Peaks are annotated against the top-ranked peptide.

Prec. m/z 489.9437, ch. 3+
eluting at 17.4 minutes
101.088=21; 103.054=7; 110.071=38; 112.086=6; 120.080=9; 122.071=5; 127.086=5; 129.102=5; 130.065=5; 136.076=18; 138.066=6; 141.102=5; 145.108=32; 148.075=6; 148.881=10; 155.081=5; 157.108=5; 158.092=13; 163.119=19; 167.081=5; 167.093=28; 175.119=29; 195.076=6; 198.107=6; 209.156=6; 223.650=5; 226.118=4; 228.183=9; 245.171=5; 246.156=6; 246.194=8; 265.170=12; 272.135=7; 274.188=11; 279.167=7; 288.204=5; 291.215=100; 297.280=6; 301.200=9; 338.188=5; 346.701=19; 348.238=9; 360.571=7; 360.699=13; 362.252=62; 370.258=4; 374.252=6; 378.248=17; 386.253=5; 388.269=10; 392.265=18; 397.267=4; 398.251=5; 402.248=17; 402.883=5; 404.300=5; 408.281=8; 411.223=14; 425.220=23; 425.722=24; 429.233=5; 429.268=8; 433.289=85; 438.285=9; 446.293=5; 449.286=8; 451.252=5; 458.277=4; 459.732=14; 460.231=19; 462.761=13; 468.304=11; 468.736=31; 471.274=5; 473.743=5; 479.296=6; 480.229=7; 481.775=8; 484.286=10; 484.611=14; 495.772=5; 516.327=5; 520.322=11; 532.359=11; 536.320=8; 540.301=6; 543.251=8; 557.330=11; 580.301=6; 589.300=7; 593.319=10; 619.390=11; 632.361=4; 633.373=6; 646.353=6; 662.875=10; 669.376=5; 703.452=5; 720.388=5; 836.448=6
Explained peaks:
* 112.086 = imm. R-NH3
* 136.076 = imm. Y
* 145.108 = intact tag
* 274.188 = y1-NH3
* 279.167 = b3++
* 291.215 = y1
* 360.699 = b4++
* 362.252 = y2
* 425.220 = b5++
* 425.722 = b5++ iso1
* 429.268 = b2
* 433.289 = y3
* 459.732 = b6-H2O++
* 468.736 = b6++
* 532.359 = y4
* 540.301 = b3-NH3
* 557.330 = b3
* 580.301 = b9-H2O++
* 619.390 = y5
* 720.388 = b4
Call: [iTRAQ4plex]-RQQYESVAAK[iTRAQ4plex]
Chance of being right: 99%
Also possible: nothing close
Molecular formula: C58[13C]6H106N18[15N]2O19 | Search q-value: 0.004 | Peptide ends: one end was not made by the enzyme

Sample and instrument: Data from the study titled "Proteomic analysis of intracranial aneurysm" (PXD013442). Biological source: Homo sapiens. The sample: material: brain vessel tissue; groups in itraq mix: control and three intracranial aneurysm subgroups (pooled). Protease used: trypsin. Run on LTQ Orbitrap, fragmented with HCD.